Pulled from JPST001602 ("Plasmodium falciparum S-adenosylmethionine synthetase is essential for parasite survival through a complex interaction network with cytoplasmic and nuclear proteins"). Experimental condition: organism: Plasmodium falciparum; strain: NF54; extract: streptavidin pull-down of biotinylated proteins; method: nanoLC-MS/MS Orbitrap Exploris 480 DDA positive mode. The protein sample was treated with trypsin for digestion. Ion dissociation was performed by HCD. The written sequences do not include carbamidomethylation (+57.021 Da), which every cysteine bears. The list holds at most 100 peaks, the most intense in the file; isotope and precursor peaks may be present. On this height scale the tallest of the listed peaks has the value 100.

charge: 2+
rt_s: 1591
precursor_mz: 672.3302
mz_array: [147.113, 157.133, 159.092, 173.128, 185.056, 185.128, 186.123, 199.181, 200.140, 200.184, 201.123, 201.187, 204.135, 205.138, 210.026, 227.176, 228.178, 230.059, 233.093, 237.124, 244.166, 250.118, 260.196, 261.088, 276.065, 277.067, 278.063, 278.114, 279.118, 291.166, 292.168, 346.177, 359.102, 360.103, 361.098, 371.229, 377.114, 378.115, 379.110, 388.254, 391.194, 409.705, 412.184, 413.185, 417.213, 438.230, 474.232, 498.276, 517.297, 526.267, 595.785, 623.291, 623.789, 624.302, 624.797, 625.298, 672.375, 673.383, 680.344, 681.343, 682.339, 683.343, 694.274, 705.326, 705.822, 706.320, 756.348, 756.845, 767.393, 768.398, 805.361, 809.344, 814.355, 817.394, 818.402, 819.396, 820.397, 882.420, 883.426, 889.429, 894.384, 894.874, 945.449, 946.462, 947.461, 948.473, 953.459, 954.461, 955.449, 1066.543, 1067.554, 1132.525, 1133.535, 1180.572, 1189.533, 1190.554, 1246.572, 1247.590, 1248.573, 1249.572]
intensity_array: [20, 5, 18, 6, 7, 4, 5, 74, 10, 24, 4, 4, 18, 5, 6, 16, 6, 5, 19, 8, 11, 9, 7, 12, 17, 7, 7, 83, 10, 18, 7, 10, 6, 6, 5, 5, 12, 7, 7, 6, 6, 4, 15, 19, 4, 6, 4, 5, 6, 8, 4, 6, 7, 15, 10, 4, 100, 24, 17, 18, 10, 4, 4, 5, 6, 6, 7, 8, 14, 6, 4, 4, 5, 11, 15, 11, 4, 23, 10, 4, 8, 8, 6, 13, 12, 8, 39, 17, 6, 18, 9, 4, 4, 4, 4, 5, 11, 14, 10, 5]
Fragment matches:
- y1, 147.113
- y2, 260.196
- y3, 388.254
- y4, 517.297
- y6, 767.393
- y7, 882.420
- y8, 953.459
- y9, 1066.543
- y10, 1180.572
- b2, 278.114
- b3, 391.194
- y3-NH3, 371.229
- b2-NH3, 261.088
- b7-H2O, 809.344
- a2, 250.118
- b2 iso1, 279.118
- y6 iso1, 768.398
- y7 iso1, 883.426
- y8 iso1, 954.461
- y9 iso1, 1067.554
Ranked matches: {"YNIADSYEQLK": "99%"}
Modified residues: none
Elemental formula: C60H90N14O21
Bonds covered: 9 of 10
Measured neutral mass: 1342.646 Da